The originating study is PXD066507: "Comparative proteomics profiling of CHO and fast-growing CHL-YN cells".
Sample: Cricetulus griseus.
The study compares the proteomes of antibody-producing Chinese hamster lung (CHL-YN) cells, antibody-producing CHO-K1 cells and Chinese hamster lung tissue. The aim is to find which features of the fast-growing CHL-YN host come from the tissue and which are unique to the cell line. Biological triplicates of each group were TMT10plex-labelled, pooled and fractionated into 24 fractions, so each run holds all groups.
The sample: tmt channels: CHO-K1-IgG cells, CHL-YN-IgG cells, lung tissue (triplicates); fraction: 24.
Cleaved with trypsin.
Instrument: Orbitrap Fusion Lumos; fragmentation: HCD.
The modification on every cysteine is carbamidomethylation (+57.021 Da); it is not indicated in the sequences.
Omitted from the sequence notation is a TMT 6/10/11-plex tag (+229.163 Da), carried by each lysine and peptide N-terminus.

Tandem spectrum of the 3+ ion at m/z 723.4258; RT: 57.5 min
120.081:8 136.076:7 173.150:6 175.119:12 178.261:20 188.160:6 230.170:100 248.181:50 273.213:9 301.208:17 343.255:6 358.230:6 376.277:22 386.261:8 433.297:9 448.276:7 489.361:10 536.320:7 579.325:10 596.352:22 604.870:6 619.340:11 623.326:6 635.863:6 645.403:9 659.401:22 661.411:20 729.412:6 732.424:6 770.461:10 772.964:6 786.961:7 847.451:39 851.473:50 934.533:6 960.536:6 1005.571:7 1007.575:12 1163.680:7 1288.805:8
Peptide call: AFGGGIDIKPGTPPIGGR - 99%
PTMs: only the fixed ones | Calculated monoisotopic mass: 2167.2519 Da | Precursor error: +1.7 ppm | Explained intensity: 61% | Bonds covered: 9 of 17 | Neutral mass: 2167.256 Da
Peaks accounted for:
120.081 imm. F
175.119 y1
230.170 cleaved tag
273.213 a1
301.208 b1
448.276 b2
579.325 y6-NH3
596.352 y6
604.870 y10 2+
619.340 b5
659.401 b9 2+
661.411 y11 2+
732.424 b6
786.961 b12 2+
847.451 b7
851.473 y9
934.533 y17 2+
960.536 b8